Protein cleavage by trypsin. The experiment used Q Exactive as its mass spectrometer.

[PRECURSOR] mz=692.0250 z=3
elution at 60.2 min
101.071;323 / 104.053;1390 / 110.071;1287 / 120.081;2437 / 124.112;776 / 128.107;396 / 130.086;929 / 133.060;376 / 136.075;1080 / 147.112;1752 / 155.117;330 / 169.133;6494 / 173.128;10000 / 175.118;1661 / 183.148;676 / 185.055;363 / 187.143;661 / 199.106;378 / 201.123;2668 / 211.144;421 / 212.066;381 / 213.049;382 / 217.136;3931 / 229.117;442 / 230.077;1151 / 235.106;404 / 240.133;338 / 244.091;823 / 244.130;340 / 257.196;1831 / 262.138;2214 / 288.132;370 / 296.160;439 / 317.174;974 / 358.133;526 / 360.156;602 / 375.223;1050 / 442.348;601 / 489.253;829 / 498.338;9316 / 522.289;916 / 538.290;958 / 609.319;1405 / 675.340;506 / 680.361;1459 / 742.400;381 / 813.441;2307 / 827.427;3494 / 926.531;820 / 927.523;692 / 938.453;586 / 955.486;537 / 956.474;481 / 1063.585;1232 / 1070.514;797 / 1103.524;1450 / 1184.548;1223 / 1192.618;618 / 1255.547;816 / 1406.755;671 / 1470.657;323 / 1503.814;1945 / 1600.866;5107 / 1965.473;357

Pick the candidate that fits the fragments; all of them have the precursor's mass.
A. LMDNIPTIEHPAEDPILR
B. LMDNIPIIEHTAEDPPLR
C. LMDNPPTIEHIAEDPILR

Selected: C, LMDNPPTIEHIAEDPILR. Matched b and y fragment ions: 6 for A, 3 for B and 11 for C.

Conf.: 98%
Labelled peaks:
175.118  y1
498.338  y4
742.400  y6
813.441  y7
926.531  y8
1063.585  y9
1192.618  y10
1406.755  y12
1503.814  y13
1600.866  y14
360.156  b3
217.136  a2
296.160  internal-PPT
675.340  internal-PPTIEH
104.053  imm(M)
110.071  imm(H)